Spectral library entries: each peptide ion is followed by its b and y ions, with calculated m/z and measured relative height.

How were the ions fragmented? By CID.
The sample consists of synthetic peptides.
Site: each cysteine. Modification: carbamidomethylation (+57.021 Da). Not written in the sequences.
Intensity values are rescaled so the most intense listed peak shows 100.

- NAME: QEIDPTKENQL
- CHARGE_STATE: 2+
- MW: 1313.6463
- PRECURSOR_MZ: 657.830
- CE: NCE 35
# Mass  Relative  label
258.108  24  b2
260.160  9  y2
316.174  1  y5++
371.193  19  b3
374.203  4  y3
406.711  12  b7++
415.224  23  y7++
471.232  1  b8++
472.738  17  y8++
486.219  42  b4
503.246  17  y4
528.254  11  b9++
529.280  12  y9++
592.283  59  b10++
631.341  24  y5
684.320  11  b6
812.415  38  b7
829.441  100  y7
941.457  7  b8
944.468  46  y8
1055.500  11  b9
1057.552  23  y9
1183.559  1  b10

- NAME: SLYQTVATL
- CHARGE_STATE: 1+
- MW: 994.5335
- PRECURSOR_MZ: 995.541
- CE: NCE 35
# Mass  Relative  label
304.187  1  y3
364.187  1  b3
403.255  1  y4
492.245  5  b4
504.303  5  y5
593.293  14  b5
632.361  8  y6
692.361  67  b6
763.398  60  b7
795.425  12  y7
864.446  100  b8

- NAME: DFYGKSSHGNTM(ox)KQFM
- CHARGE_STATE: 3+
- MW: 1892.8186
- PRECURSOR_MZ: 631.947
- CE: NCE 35
# Mass  Relative  label
263.103  12  b2
297.127  8  y2
306.145  1  b5++
393.177  2  b7++
401.185  1  y6++
425.185  4  y3
426.166  5  b3
458.207  2  y7++
461.706  10  b8++
483.187  5  b4
486.717  5  y8++
490.217  8  b9++
547.239  13  b10++
553.280  6  y4
555.247  14  y9++
597.762  3  b11++
598.763  9  y10++
611.282  100  b5
642.279  6  y11++
671.280  6  b12++
698.314  1  b6
700.316  5  y5
706.326  7  y12++
734.837  73  y13++
735.328  73  b13++
785.346  8  b7
799.357  27  b14++
801.363  8  y6
816.369  94  y14++
872.891  18  b15++
915.406  4  y7
922.405  6  b8
972.428  9  y8
979.427  2  b9
1093.470  1  b10
1109.487  1  y9

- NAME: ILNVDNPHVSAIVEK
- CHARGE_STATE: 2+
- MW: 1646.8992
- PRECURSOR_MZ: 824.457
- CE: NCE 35
# Mass  Relative  label
227.175  1  b2
276.155  4  y2
341.218  12  b3
373.226  1  y7++
375.224  13  y3
440.287  6  b4
452.238  1  b8++
488.308  6  y4
490.282  4  y9++
501.772  1  b9++
545.288  1  b10++
547.304  3  y10++
555.314  10  b5
559.345  7  y5
604.817  11  y11++
637.349  2  b12++
646.377  43  y6
654.351  13  y12++
669.357  10  b6
686.883  2  b13++
711.373  82  y13++
745.445  15  y7
751.404  4  b14++
766.409  3  b7
767.915  22  y14++
882.504  14  y8
903.468  10  b8
979.557  100  y9
1002.537  31  b9
1089.569  6  b10
1093.600  42  y10
1160.606  7  b11
1208.627  56  y11
1273.690  22  b12
1307.695  12  y12
1372.758  18  b13
1421.738  11  y13
1501.801  10  b14
1534.822  1  y14

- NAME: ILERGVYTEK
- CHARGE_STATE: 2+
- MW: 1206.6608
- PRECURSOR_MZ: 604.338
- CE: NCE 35
# Mass  Relative  label
227.175  5  b2
276.155  8  y2
285.174  1  b5++
320.171  1  y5++
334.708  1  b6++
348.682  1  y6++
356.218  1  b3
377.203  20  y3
416.240  1  b7++
426.732  15  y7++
466.764  2  b8++
491.254  6  y8++
512.319  10  b4
531.285  4  b9++
540.266  31  y4
547.796  28  y9++
569.341  8  b5
639.335  3  y5
668.409  34  b6
696.356  14  y6
831.472  54  b7
852.457  10  y7
932.520  44  b8
981.500  16  y8
1061.563  100  b9
1094.584  5  y9

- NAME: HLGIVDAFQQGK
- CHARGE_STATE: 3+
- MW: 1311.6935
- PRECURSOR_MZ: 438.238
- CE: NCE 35
# Mass  Relative  label
126.079  1  b2++
147.113  12  y1
204.134  15  y2
211.132  6  b4++
230.629  11  y4++
251.150  2  b2
260.666  14  b5++
304.164  33  y5++
308.172  4  b3
318.179  17  b6++
332.193  31  y3
339.682  47  y6++
353.698  77  b7++
397.196  47  y7++
421.256  78  b4
427.232  57  b8++
446.730  4  y8++
460.251  100  y4
491.261  17  b9++
503.272  8  y9++
520.324  37  b5
531.783  5  y10++
555.291  33  b10++
583.801  15  b11++
588.325  3  y11++
607.320  71  y5
635.351  46  b6
678.357  13  y6
706.388  48  b7
793.384  10  y7
853.457  2  b8
892.452  1  y8
981.515  1  b9
1062.558  1  y10